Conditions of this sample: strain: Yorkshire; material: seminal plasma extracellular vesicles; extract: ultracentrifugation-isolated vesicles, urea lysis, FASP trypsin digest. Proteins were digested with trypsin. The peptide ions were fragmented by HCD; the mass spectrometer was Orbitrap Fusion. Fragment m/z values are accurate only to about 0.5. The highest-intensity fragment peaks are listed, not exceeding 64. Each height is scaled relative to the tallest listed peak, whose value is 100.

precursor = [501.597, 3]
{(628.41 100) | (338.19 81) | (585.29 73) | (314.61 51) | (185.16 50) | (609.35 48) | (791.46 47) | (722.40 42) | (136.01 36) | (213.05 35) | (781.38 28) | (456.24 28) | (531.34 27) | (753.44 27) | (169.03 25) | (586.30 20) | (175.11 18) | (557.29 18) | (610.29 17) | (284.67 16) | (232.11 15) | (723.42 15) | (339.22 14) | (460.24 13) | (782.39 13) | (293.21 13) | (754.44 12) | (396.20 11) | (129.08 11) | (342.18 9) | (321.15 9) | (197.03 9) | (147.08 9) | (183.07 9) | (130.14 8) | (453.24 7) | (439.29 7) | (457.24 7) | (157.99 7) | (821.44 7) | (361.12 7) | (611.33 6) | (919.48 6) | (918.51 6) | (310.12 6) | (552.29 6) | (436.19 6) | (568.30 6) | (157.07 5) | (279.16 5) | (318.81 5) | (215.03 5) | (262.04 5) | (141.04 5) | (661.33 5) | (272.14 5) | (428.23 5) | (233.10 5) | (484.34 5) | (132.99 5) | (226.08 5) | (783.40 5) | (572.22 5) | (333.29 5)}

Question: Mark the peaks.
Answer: 175.11 y1; 338.19 y2; 453.24 y3; 552.29 y4; 609.35 y5; 722.40 y6; 821.44 y7; 918.51 y8; 460.24 y8²⁺; 342.18 b3; 456.24 b4; 585.29 b5; 293.21 b5²⁺; 781.38 b7; 157.07 y1-H2O; 321.15 y2-NH3; 436.19 y3-NH3; 197.03 b2-NH3; 568.30 b5-NH3; 129.08 a1; 428.23 a4; 557.29 a5; 136.01 immonium Y; 457.24 b4 M+1; 586.30 b5 M+1; 610.29 y5 M+1; 723.42 y6 M+1; 782.39 b7 M+1

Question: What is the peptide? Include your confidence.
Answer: RGQNEPVLGVDYR
Match confidence: high

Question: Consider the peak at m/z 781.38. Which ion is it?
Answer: It is b7 at m/z 781.38: the first 7 residues (RGQNEPV), charge 1+.

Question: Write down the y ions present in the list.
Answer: y1, y2, y3, y4, y5, y6, y7 and y8.